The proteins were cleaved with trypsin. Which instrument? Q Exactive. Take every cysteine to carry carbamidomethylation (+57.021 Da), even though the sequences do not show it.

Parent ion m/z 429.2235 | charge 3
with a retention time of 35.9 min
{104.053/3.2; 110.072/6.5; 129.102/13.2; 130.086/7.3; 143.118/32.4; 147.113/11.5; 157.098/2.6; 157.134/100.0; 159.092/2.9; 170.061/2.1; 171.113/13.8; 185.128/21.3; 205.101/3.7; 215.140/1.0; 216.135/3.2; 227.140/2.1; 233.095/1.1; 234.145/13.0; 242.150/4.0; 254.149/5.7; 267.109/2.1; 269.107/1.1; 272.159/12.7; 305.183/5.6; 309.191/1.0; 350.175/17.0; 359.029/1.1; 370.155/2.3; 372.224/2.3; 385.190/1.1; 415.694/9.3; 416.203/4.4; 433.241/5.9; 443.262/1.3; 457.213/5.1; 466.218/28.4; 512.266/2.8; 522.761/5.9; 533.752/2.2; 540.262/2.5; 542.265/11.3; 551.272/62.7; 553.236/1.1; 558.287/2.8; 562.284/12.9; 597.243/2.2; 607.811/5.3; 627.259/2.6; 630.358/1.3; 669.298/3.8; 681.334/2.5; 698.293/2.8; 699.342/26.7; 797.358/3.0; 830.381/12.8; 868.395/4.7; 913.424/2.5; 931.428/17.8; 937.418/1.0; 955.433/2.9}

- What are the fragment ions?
  104.053 → immonium M
110.072 → immonium H
129.102 → y1-H2O
130.086 → y1-NH3
143.118 → int. LG-CO
147.113 → y1
157.134 → a2
171.113 → int. LG
185.128 → b2
205.101 → int. TM-CO
215.140 → int. LT
216.135 → y2-H2O
233.095 → int. TM
234.145 → y2
242.150 → b3
254.149 → int. GLT-H2O
267.109 → int. HE
269.107 → int. MH
272.159 → int. GLT
305.183 → y3
350.175 → y6^2
370.155 → int. TMH
415.694 → y7^2
433.241 → y4
457.213 → y8-H2O^2
466.218 → y8^2
522.761 → y9^2
542.265 → y10-H2O^2
551.272 → y10^2
562.284 → y5
607.811 → y11^2
681.334 → y6-H2O
699.342 → y6
830.381 → y7
913.424 → y8-H2O
931.428 → y8

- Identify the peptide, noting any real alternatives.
  1) ALGLTMHEQASK, secure, 99%

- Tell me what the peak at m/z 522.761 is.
  m/z 522.761 is labelled y9^2, which refers to the last 9 residues (LTMHEQASK), charge 2+.

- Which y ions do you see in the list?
  y1, y2, y3, y4, y5, y6, y7, y8, y9, y10 and y11.

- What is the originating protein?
  Cytochrome c (F7D13_09785, A0ABX6EK95, Methylocystis rosea), residues 133 to 144; it is shared, with other genes numbering 1.